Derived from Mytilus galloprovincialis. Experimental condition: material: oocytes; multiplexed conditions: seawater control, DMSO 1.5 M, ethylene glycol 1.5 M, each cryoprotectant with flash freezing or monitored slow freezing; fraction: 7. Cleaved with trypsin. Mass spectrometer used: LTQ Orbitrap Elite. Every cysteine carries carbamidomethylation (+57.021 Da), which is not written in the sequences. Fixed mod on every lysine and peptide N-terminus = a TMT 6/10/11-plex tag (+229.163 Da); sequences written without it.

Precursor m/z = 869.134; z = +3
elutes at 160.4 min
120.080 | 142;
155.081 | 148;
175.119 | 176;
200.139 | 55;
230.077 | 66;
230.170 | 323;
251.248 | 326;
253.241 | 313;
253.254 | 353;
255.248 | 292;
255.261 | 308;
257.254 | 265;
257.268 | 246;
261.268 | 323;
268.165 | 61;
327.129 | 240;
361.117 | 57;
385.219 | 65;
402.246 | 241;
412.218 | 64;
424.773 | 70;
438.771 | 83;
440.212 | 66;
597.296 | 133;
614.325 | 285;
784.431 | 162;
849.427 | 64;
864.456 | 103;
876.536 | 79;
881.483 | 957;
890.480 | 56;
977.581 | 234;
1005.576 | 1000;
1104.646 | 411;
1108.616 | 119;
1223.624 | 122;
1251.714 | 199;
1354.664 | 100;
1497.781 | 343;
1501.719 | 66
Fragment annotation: b5 = 1005.58, y8 = 881.48, b6 = 1104.65, b9 = 1497.78, intact tag = 230.17, y5 = 614.33, y3 = 402.25, int PDN = 327.13, a5 = 977.58, b7 = 1251.71, y1 = 175.12, y7 = 784.43, int PG = 155.08, immonium F = 120.08, y5-NH3 = 597.30, y10 = 1108.62, y8-NH3 = 864.46, y12 = 1354.66, b4++ = 438.77, b4 = 876.54, int DNLP = 440.21, int DN = 230.08, y3-NH3 = 385.22, int LPG = 268.17, int MDN = 361.12
Match: KGTMEVFMDNLPGLPDNIR (confident)
Chemical formula: C109[13C]8H191N27[15N]2O33S2; Explained intensity: 66%; Backbone bonds with an ion: 10 of 18; Precursor neutral mass: 2604.380 Da